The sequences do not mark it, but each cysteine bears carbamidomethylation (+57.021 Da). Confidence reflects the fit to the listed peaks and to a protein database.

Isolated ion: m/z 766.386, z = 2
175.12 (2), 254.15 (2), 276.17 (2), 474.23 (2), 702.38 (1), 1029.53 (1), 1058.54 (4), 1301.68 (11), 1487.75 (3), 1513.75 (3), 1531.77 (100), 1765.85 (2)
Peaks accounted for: y1 at 175.12 | y12 at 1058.54 | y14 at 1301.68 | b4 at 474.23 | precursor at 1531.77
Rank 1: TESRPLAGAGAGAMSR (0.60) / something else (0.40)

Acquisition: In terms of species, the sample is from Streptomyces rimosus subsp. rimosus. Sample details: material: cells. For digestion, trypsin was used. MS instrument: Q Exactive HF. Peaks come from MaxQuant's processed lists, in which most multiply charged fragments are given as 1+.